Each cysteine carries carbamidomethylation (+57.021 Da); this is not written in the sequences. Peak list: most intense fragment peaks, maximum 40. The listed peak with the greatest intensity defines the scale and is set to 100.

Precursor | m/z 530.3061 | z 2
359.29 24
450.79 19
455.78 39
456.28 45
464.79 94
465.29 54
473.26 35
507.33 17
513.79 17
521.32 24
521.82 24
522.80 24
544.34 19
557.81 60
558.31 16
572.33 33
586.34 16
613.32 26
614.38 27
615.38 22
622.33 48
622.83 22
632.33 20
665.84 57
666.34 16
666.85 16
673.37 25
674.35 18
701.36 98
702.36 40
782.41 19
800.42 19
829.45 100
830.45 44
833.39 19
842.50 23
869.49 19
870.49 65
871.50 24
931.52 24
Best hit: KDAASVEKVL [0.99]
Mods: none; Formula: C46H82N12O16; Matched intensity: 41%; Order not fixed by the main ion series: D2-S5
Ion assignments: [(829.45, "b8"), (701.36, "b7"), (464.79, "b9^2"), (830.45, "b8 isotope"), (702.36, "b7 isotope"), (473.26, "b5"), (572.33, "b6"), (673.37, "a7"), (521.32, "p-H2O^2"), (931.52, "y9"), (359.29, "y3"), (544.34, "a6")]

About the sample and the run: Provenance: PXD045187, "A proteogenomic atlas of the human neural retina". The material is from Homo sapiens. The sample: material: neural retina; clinical group: healthy (no visual impairment). Peptides were produced with chymotrypsin as the protease. MS used: timsTOF Pro 2. MS2 resolution: low (0.5 m/z tolerance).